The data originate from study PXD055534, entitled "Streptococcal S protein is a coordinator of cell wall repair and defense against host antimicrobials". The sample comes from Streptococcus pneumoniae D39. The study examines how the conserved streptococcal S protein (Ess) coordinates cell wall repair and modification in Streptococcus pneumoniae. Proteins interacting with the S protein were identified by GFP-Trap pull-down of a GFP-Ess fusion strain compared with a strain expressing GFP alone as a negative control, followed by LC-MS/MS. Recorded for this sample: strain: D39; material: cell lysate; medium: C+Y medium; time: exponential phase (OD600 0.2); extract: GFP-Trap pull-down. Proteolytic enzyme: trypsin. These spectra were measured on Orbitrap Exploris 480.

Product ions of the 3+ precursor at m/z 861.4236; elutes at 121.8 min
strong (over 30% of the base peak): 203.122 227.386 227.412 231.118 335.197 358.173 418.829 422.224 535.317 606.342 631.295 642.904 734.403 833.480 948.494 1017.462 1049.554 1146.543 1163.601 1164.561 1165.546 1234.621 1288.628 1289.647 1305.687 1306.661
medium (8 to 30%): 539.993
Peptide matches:
1. MVDEGVTGVEFIAANTDVQALSSTK | moderate
2. M[Oxidation]IDEGVAGVEFIAANTDVQALSSTK | very low
Peak identities for the first candidate: {"a2": 203.122, "b2": 231.118, "y3": 335.197, "int(AANT)": 358.173, "y4": 422.224, "y5": 535.317, "y6": 606.342, "y7": 734.403, "y8": 833.480, "y9": 948.494, "b10": 1017.462, "y10": 1049.554, "y11-NH3": 1146.543, "y11": 1163.601, "y12": 1234.621, "y13-NH3": 1288.628, "y13": 1305.687}